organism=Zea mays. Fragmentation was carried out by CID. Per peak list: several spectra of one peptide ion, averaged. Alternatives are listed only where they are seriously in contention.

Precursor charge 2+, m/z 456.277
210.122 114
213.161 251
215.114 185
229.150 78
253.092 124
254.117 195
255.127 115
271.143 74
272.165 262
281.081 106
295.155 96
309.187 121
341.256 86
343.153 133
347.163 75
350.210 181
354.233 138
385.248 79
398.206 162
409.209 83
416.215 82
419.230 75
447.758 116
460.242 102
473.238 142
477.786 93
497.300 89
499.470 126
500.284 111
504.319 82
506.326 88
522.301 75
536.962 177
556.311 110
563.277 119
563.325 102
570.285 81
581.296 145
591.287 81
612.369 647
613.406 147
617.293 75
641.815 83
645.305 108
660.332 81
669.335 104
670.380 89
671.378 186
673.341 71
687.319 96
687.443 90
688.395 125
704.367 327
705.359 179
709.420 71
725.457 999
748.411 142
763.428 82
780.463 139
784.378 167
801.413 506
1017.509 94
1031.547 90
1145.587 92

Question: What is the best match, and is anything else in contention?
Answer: WILNRPL
Confidence: 0.99

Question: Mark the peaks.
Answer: 725.46 is y6, 612.37 is y5, 272.17 is a2, 447.76 is parent-NH3²⁺, 385.25 is y3, 229.15 is y2

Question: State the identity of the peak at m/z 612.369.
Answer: Ion: y5. m/z: 612.369. Corresponds to the last 5 residues (LNRPL), charge 1+.